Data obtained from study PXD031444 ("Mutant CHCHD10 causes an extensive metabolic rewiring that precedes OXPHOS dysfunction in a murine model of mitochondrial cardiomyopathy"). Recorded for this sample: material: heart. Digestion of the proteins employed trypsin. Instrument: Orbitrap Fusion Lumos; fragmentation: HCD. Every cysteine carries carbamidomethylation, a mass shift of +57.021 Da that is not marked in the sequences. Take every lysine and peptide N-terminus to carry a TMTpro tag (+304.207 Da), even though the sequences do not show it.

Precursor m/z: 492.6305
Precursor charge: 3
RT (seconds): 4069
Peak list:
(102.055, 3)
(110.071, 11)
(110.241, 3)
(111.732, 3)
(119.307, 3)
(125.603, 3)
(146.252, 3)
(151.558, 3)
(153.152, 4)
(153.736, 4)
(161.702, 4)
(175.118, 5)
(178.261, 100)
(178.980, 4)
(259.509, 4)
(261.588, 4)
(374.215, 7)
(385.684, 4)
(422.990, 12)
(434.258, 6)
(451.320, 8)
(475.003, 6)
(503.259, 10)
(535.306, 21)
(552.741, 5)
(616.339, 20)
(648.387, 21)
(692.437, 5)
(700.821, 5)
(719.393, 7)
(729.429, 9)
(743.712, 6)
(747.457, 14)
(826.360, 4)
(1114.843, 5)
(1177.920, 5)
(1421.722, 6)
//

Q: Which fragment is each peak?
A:
| m/z | ion |
|---|---|
| 102.055 | immonium E |
| 175.118 | y1 |
| 374.215 | y3 |
| 503.259 | y4 |
| 535.306 | b2 |
| 616.339 | y5 |
| 648.387 | b3 |
| 729.429 | y6 |
| 747.457 | b4 |

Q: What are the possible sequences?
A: TELVLLEQAR (0.99)

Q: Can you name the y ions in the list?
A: y1, y3, y4, y5 and y6.

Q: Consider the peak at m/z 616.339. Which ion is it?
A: m/z 616.339 is identified as y5, representing the last 5 residues (LEQAR), charge 1+.